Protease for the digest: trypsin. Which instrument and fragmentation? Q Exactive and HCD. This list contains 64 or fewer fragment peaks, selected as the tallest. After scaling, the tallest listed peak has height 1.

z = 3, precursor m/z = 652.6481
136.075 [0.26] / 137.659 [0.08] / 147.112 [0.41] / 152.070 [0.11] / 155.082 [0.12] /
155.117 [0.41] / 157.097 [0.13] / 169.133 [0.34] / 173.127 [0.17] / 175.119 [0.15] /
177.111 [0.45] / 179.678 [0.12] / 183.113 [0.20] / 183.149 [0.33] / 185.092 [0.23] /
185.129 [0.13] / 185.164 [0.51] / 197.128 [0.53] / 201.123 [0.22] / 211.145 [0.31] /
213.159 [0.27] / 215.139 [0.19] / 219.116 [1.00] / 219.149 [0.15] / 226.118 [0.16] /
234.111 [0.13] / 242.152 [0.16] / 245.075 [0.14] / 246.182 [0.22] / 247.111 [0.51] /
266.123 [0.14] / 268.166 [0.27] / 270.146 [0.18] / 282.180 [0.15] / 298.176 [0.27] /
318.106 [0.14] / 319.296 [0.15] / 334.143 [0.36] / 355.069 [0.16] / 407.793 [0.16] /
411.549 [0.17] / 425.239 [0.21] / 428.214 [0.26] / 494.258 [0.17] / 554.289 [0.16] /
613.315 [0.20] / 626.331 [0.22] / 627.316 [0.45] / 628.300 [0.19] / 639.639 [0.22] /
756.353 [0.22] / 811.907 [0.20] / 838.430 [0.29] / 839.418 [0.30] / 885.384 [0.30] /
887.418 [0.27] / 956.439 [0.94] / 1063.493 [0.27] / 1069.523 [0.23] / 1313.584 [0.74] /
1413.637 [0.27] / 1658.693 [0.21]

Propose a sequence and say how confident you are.
M[Oxidation]VSPLVDEIAEEHDEVK
Confidence: near certain

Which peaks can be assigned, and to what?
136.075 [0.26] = n/a / 137.659 [0.08] = n/a / 147.112 [0.41] = y(1) / 152.070 [0.11] = n/a / 155.082 [0.12] = n/a /
155.117 [0.41] = n/a / 157.097 [0.13] = n/a / 169.133 [0.34] = n/a / 173.127 [0.17] = n/a / 175.119 [0.15] = n/a /
177.111 [0.45] = n/a / 179.678 [0.12] = n/a / 183.113 [0.20] = b(2)-CH4SO / 183.149 [0.33] = n/a / 185.092 [0.23] = n/a /
185.129 [0.13] = n/a / 185.164 [0.51] = n/a / 197.128 [0.53] = n/a / 201.123 [0.22] = n/a / 211.145 [0.31] = n/a /
213.159 [0.27] = n/a / 215.139 [0.19] = n/a / 219.116 [1.00] = a(2) / 219.149 [0.15] = n/a / 226.118 [0.16] = n/a /
234.111 [0.13] = n/a / 242.152 [0.16] = n/a / 245.075 [0.14] = n/a / 246.182 [0.22] = y(2) / 247.111 [0.51] = b(2) /
266.123 [0.14] = n/a / 268.166 [0.27] = n/a / 270.146 [0.18] = b(3)-CH4SO / 282.180 [0.15] = n/a / 298.176 [0.27] = SPL internal /
318.106 [0.14] = n/a / 319.296 [0.15] = n/a / 334.143 [0.36] = b(3) / 355.069 [0.16] = n/a / 407.793 [0.16] = n/a /
411.549 [0.17] = n/a / 425.239 [0.21] = PLVD internal / 428.214 [0.26] = n/a / 494.258 [0.17] = n/a / 554.289 [0.16] = n/a /
613.315 [0.20] = n/a / 626.331 [0.22] = n/a / 627.316 [0.45] = y(5) / 628.300 [0.19] = n/a / 639.639 [0.22] = n/a /
756.353 [0.22] = y(6) / 811.907 [0.20] = y(14)++ / 838.430 [0.29] = n/a / 839.418 [0.30] = n/a / 885.384 [0.30] = y(7) /
887.418 [0.27] = b(8) / 956.439 [0.94] = y(8) / 1063.493 [0.27] = n/a / 1069.523 [0.23] = y(9) / 1313.584 [0.74] = y(11) /
1413.637 [0.27] = n/a / 1658.693 [0.21] = n/a

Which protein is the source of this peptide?
Thioredoxin (trxA, E6MII7, Pseudoramibacter alactolyticus), residues 36 to 52.

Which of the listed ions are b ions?
b2, b3 and b8.

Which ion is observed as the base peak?
The ion a(2) accounts for m/z 219.116: the first 2 residues (MV), charge 1+, minus CO.

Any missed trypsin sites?
The peptide contains none.